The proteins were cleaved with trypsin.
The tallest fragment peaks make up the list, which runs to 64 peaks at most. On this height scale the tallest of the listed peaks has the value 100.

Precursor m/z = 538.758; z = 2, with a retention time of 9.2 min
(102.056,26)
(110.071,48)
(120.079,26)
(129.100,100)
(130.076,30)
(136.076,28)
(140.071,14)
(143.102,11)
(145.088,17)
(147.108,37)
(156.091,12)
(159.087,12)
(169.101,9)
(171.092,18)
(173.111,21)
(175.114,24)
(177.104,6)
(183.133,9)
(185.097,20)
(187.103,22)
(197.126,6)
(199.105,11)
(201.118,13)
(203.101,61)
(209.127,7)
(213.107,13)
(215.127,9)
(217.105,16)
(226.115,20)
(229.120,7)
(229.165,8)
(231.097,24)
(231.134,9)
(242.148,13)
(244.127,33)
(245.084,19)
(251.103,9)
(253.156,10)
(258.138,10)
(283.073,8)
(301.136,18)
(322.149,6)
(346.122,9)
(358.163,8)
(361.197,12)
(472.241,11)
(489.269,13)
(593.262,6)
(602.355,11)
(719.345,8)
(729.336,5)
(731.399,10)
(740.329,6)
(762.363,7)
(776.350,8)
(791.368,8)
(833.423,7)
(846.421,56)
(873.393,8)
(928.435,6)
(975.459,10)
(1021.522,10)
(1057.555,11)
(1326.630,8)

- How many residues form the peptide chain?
  9 residues long.

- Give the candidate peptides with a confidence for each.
  TEDEVQDLK
Probability correct: 0.98

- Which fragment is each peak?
  602.355 (y5), 731.399 (y6), 846.421 (y7), 975.459 (y8), 231.097 (b2), 346.122 (b3), 203.101 (a2), 102.056 (immonium E)

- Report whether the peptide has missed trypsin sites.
  Count: 0.

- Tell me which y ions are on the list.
  y5, y6, y7 and y8.

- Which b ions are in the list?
  b2 and b3.

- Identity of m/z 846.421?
  m/z 846.421 corresponds to y7, i.e. the last 7 residues (DEVQDLK), charge 1+.